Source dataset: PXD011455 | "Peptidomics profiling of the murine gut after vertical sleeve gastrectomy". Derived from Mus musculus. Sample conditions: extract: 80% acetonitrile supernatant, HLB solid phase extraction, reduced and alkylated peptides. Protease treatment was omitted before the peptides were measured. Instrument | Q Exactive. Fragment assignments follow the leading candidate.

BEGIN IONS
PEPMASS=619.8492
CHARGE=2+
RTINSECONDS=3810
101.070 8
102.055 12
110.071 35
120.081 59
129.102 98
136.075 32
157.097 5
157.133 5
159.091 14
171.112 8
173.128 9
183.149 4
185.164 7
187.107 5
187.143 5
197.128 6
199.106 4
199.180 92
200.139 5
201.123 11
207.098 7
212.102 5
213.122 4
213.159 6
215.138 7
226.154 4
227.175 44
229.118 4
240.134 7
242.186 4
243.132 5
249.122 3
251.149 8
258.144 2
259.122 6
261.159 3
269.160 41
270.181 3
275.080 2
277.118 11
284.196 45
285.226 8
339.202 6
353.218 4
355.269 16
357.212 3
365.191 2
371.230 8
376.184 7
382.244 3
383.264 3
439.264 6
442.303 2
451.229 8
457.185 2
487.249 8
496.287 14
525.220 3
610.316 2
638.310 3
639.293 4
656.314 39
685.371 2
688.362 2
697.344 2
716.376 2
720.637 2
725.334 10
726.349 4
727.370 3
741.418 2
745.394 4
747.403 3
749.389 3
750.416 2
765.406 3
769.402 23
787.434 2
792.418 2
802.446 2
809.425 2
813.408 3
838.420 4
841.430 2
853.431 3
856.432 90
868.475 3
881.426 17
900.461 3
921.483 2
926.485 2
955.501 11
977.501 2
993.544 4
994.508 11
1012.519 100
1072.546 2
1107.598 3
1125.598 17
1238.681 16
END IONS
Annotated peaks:
* 110.071 = immonium H
* 129.102 = GV-CO internal
* 157.097 = GV internal
* 171.112 = LG internal
* 173.128 = SI-CO internal
* 187.107 = VS internal
* 199.180 = a2
* 201.123 = SI internal
* 227.175 = b2
* 251.149 = y2-H2O
* 269.160 = y2
* 270.181 = LGV internal
* 275.080 = C(+57.02)GG internal
* 284.196 = b3
* 355.269 = a4
* 357.212 = LGVS internal
* 365.191 = GGIH internal
* 382.244 = y3
* 383.264 = b4
* 439.264 = y4
* 496.287 = y5
* 656.314 = y6
* 769.402 = y7
* 838.420 = y8-H2O
* 856.432 = y8
* 955.501 = y9
* 994.508 = y10-H2O
* 1012.519 = y10
* 1107.598 = b11
* 1125.598 = y11
* 1238.681 = parent
Leading candidate: ILGVSIC(+57.02)GGIHL (prob. 99%)
Monoisotopic mass: 1237.6853 Da
Precursor error: -1.2 ppm
Bond coverage: 11 of 11
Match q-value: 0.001
Precursor neutral mass: 1237.684 Da